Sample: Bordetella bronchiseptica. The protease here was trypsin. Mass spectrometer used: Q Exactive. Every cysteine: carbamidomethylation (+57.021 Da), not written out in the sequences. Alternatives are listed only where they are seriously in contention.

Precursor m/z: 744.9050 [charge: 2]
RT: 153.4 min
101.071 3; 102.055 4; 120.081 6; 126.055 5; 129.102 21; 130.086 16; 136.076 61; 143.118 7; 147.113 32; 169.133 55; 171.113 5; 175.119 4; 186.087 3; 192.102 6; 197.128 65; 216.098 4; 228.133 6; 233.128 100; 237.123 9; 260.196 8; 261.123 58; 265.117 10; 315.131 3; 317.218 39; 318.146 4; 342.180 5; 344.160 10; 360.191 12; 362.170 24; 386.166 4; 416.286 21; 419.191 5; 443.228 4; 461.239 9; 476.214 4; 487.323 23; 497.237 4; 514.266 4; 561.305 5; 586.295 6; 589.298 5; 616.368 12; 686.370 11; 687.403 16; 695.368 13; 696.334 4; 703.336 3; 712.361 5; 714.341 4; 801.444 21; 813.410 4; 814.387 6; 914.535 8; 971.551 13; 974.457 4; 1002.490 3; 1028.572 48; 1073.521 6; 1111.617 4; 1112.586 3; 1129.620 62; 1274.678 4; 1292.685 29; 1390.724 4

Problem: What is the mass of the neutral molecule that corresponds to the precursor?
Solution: First m/z − 1.00728, then × 2: 1487.795 Da.

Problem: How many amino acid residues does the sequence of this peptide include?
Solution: 15 residues long.

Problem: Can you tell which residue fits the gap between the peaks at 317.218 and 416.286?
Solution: The spacing of 99.068 matches valine (V), whose residue mass is 99.068.

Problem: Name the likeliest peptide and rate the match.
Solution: VPYTGGLNAEAVGLK
Certainty: high, 99%

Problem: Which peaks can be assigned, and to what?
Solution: 102.06 -> immonium E | 129.10 -> y1-H2O | 130.09 -> y1-NH3 | 136.08 -> immonium Y | 143.12 -> internal GL-CO | 147.11 -> y1 | 169.13 -> a2 | 171.11 -> internal GL | 186.09 -> internal NA | 197.13 -> b2 | 216.10 -> internal TGG | 228.13 -> internal LN | 233.13 -> internal PY-CO | 237.12 -> internal YT-CO | 260.20 -> y2 | 261.12 -> internal PY | 265.12 -> internal YT | 315.13 -> internal NAE | 317.22 -> y3 | 342.18 -> b3-H2O | 344.16 -> internal PYT-H2O | 360.19 -> b3 | 362.17 -> internal PYT | 386.17 -> internal NAEA | 416.29 -> y4 | 419.19 -> internal PYTG | 443.23 -> b4-H2O | 461.24 -> b4 | 476.21 -> internal PYTGG | 487.32 -> y5 | 589.30 -> internal PYTGGL | 616.37 -> y6 | 686.37 -> y14-H2O^2 | 687.40 -> y7 | 695.37 -> y14^2 | 801.44 -> y8 | 914.54 -> y9 | 971.55 -> y10 | 1002.49 -> b10 | 1028.57 -> y11 | 1073.52 -> b11 | 1111.62 -> y12-H2O | 1112.59 -> y12-NH3 | 1129.62 -> y12 | 1274.68 -> y13-H2O | 1292.69 -> y13

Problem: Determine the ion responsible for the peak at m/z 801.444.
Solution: The annotation at m/z 801.444 is y8, which stands for the last 8 residues (NAEAVGLK), charge 1+.

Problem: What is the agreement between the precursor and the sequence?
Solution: Theory gives m/z 744.9065; the error is then -2.0 ppm.

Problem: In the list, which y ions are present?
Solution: y1, y2, y3, y4, y5, y6, y7, y8, y9, y10, y11, y12, y13 and y14.

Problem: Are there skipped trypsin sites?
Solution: The peptide contains none.